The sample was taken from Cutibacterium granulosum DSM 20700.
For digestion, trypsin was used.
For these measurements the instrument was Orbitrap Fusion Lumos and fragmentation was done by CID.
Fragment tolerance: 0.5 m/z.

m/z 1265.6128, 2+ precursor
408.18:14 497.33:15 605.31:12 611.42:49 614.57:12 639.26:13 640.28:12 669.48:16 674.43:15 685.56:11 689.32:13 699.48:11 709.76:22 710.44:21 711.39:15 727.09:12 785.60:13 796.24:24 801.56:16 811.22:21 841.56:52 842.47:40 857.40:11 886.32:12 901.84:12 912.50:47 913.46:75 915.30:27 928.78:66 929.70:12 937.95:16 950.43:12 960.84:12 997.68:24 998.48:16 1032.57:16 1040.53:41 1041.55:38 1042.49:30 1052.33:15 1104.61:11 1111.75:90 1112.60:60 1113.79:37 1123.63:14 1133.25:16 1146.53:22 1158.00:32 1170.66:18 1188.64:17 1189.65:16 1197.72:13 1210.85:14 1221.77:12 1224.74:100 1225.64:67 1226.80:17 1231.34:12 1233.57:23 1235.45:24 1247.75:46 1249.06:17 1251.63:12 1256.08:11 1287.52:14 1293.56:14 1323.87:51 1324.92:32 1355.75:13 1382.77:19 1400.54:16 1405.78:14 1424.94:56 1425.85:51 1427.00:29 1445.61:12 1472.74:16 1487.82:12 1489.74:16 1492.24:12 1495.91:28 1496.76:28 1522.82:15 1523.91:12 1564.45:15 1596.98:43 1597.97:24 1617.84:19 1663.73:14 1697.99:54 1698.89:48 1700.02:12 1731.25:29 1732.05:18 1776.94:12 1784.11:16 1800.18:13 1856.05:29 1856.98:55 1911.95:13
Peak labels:
611.42 → y5
710.44 → y6 +V
841.56 → y7 +M
912.50 → y8 +A
1041.55 → y9 +Q[Deamidated]
1112.60 → y10 +A
1496.76 → y14
1698.89 → y16 +TT
1856.98 → y18 +GT
1158.00 → y23^2+
674.43 → b7
1489.74 → b16
1188.64 → b13-H2O
1287.52 → b14-H2O
1472.74 → b16-NH3
1042.49 → y9 13C
1113.79 → y10 13C
1700.02 → y16 13C
Assignment: TN[Deamidated]DVAGDGTTTATVLAQ[Deamidated]AMVHEGLR, probability 0.70; else TN[Deamidated]DVAGDGTTTATVLAQAMVHEGLR picked at isotope +1, probability 0.10
Deamidation and a 13C precursor both add about 1 Da.
Precursor neutral mass: 2529.211 Da